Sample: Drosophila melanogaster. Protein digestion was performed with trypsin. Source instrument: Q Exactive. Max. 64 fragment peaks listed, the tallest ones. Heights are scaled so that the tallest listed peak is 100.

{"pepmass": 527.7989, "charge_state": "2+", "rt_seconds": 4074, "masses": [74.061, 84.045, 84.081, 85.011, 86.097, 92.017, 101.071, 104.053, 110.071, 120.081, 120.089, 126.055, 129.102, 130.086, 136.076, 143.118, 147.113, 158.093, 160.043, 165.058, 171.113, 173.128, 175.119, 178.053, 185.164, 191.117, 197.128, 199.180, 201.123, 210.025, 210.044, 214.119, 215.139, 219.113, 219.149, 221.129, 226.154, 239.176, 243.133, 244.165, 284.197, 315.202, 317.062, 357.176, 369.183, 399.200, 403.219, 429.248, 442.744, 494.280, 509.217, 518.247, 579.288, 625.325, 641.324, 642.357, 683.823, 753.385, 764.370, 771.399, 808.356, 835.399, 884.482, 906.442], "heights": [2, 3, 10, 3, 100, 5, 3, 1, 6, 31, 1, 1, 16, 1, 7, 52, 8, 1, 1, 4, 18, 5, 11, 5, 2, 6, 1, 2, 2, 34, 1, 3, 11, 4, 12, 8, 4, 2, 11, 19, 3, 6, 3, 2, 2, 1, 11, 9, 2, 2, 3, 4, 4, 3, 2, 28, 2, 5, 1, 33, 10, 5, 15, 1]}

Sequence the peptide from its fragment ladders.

In neutral form, the 2+ precursor at m/z 527.7989 has a mass of 1053.583 Da.

y series, C-terminal end first, starting from the mass of water plus a proton (19.018):
y1 147.113: +128.095 = K
y2 244.165: +97.052 = P
y3 315.202: +71.037 = A
y4 429.248: +114.046 = N
y6 642.357: +213.109 = a gap that could be G + R, or N + V
y7 771.399: +129.042 = E
y8 884.482: +113.083 = L/I
The last y ion falls 170.11 short of MH+, which corresponds to a gap that could be A + V, or G + L/I

b ladder as read from the N-terminus, with a proton (1.007) as the base:
b2 171.113: +170.106 = a gap that could be A + V, or G + L/I
b3 284.197: +113.084 = L/I

Putting the steps together: <170.106>LE<213.109>NAPK. This is not a full sequence. Any L could be I.

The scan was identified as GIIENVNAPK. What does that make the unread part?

170.106 Da is GI, whose residues add up to 170.106.
213.109 Da is NV, whose residues add up to 213.111.
Total: 1053.582 Da calculated, 1053.583 Da from the precursor.

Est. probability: 0.99
Annotated peaks:
84.045  imm. E-H2O
84.081  imm. K-NH3
86.097  imm. L/I
129.102  y1-H2O
130.086  y1-NH3
143.118  a2
147.113  y1
171.113  b2
214.119  NV internal
215.139  IE-CO internal
226.154  y2-H2O
243.133  IE internal
244.165  y2
284.197  b3
315.202  y3
357.176  IEN internal
399.200  NVNA internal
429.248  y4
442.744  y8²⁺
625.325  y6-NH3
642.357  y6
753.385  y7-H2O
771.399  y7
884.482  y8